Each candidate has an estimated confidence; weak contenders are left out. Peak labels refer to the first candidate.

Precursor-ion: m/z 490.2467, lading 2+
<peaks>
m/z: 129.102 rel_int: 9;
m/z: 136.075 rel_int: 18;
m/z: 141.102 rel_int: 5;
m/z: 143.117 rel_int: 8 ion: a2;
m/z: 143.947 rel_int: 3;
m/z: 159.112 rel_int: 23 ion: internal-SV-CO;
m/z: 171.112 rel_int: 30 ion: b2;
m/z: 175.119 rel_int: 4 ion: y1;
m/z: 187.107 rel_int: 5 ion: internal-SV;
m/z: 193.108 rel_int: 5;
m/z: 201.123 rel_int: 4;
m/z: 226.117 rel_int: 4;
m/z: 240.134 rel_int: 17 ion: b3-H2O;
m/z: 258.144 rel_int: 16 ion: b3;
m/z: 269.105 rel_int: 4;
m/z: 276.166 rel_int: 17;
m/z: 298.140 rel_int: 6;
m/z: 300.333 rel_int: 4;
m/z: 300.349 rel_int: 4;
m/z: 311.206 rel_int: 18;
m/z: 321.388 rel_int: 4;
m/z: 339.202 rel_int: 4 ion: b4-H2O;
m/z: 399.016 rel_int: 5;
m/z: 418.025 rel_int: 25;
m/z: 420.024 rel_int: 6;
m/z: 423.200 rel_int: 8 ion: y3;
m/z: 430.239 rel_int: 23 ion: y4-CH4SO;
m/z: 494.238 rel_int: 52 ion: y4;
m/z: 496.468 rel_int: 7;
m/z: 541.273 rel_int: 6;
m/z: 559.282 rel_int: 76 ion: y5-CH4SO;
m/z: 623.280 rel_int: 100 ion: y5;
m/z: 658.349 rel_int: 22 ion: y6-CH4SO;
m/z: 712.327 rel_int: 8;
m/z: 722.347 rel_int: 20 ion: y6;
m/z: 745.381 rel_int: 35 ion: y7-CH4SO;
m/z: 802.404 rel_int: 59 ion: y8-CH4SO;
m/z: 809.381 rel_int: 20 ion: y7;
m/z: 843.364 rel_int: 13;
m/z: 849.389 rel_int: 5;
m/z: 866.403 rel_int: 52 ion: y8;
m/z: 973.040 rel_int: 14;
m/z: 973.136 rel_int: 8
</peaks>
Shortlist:
  LGSVEATM(ox)R, probability 0.99
Modified residues: oxidation on M8; Calculated monoisotopic mass: 978.4804 Da; Matched intensity: 74%; Bonds covered: 7 of 8; Protein: Beta adaptin (SS50377_16525, V6LGQ5); Position in protein: 558-566; Species: Spironucleus salmonicida; Neutral mass: 978.479 Da

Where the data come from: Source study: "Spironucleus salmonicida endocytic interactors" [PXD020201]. The analysed material came from Spironucleus salmonicida. Recorded for this sample: extract: native anti-HA co-immunoprecipitation eluate. The digesting enzyme was trypsin. Which instrument? Orbitrap Fusion Lumos.